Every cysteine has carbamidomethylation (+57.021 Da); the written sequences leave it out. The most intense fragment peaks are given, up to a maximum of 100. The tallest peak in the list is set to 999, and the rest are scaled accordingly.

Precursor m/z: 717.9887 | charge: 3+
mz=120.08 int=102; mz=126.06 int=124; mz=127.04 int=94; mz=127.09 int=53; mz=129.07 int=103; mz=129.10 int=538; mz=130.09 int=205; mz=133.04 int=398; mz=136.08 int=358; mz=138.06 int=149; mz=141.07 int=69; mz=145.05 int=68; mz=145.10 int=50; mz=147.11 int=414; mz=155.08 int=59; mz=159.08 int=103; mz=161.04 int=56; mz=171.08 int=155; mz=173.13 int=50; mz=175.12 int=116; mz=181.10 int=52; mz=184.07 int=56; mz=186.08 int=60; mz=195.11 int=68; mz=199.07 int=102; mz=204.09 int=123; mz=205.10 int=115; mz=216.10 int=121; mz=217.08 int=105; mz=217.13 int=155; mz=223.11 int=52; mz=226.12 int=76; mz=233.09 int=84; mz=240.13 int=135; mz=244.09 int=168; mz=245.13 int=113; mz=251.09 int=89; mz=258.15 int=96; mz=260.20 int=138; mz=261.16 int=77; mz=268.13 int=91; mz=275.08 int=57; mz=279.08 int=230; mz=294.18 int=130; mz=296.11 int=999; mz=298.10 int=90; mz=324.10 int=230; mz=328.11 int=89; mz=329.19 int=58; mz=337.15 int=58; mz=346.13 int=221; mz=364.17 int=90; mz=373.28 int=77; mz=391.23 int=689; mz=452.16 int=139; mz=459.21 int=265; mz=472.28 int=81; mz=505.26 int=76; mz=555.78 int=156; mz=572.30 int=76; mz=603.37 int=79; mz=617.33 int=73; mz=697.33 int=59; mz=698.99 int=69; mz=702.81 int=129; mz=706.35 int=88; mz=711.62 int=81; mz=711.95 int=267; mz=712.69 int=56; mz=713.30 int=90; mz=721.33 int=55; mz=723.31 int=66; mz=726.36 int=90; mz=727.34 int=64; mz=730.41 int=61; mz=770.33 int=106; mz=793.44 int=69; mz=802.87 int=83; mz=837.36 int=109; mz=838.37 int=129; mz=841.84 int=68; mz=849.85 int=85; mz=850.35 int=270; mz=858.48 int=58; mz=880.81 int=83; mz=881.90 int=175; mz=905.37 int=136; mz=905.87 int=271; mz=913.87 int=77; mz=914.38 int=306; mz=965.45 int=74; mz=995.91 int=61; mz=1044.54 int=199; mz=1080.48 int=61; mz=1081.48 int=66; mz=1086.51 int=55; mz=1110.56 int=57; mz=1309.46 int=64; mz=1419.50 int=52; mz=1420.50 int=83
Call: not identified

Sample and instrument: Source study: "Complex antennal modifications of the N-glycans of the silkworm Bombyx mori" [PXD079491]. The sample under study is from Bombyx mori. The sample: extract: HILIC glycopeptide enrichment, trypsin in-solution digest. The enzyme used for digestion was trypsin. Instrument and fragmentation method: Q Exactive HF, HCD.